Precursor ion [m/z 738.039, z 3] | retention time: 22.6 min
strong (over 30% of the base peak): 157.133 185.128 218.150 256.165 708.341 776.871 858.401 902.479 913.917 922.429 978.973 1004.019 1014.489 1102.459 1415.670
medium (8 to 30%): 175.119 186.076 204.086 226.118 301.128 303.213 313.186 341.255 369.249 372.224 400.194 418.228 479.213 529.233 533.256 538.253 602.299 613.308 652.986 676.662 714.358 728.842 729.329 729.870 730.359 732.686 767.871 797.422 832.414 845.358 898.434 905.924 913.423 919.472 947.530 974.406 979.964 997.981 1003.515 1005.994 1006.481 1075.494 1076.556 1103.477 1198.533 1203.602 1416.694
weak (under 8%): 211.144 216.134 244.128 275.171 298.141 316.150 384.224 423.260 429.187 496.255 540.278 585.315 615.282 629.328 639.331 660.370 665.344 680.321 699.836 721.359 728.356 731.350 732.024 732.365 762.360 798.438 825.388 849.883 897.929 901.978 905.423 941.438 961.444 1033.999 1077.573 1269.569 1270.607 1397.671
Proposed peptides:
1) ALALQYHPDKNEGNKDAEAK [0.99]
Chemical formula: C95H150N28O33; Calculated mass: 2211.0920 Da; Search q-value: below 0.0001
Assignments: [(218.150, "y2"), (418.228, "y4"), (533.256, "y5"), (832.414, "y8"), (1075.494, "y10"), (538.253, "y10++"), (1203.602, "y11"), (602.299, "y11++"), (1415.670, "y13"), (708.341, "y13++"), (776.871, "y14++"), (858.401, "y15++"), (922.429, "y16++"), (978.973, "y17++"), (652.986, "y17+++"), (1014.489, "y18++"), (676.662, "y18+++"), (714.358, "y19+++"), (185.128, "b2"), (256.165, "b3"), (369.249, "b4"), (660.370, "b6"), (797.422, "b7"), (997.981, "b18++"), (1397.671, "y13-H2O"), (849.883, "y15-NH3++"), (913.423, "y16-H2O++"), (913.917, "y16-NH3++"), (496.255, "b9-H2O++"), (767.871, "b14-NH3++"), (157.133, "a2"), (341.255, "a4"), (732.365, "precursor-NH3+++"), (216.134, "int(DK-CO)"), (244.128, "int(DK)"), (301.128, "int(YH)"), (313.186, "int(ALQ)"), (429.187, "int(QYH)")]

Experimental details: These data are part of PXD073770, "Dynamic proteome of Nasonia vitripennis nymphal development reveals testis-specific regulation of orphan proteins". The sample was obtained from Nasonia vitripennis. The sample was digested using trypsin. Instrument used: Q Exactive HF.